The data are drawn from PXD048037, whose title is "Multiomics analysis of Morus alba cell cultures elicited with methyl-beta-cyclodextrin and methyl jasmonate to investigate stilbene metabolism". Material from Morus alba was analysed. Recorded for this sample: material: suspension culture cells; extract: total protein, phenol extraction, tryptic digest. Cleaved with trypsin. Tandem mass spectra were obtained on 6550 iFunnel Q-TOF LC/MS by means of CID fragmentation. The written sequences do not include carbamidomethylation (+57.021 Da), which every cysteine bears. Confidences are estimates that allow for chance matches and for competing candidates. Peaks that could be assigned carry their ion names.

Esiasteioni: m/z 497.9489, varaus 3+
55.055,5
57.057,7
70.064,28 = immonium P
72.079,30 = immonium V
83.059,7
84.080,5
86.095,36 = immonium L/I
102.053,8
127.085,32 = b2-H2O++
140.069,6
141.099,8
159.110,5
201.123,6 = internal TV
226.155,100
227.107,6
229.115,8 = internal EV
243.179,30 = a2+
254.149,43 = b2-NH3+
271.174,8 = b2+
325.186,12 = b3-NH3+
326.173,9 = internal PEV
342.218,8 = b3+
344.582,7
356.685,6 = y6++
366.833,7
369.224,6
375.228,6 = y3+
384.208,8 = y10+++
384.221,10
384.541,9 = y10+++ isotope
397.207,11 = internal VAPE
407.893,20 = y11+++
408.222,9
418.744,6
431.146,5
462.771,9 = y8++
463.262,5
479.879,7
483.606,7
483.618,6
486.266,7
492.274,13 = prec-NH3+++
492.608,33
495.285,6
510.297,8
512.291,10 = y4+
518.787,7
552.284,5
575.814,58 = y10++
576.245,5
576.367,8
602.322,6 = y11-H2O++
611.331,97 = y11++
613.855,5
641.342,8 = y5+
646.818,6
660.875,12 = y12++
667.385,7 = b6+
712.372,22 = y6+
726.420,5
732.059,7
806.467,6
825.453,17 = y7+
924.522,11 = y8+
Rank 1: K(carb)VAPEVIAEHTVR, probability 85%; alternatively something else, probability 15%
Modifications: carbamylation on K1
Formula: C65H110N20O20
Mass error: +2.9 ppm
Backbone bonds with an ion: 9 of 12
Protein match: Fructose-bisphosphate aldolase (L484_013807, W9R450)
Position in protein: 237-249
Precursor neutral mass: 1490.825 Da
Stretches of unproven order: P4-E5, T11-R13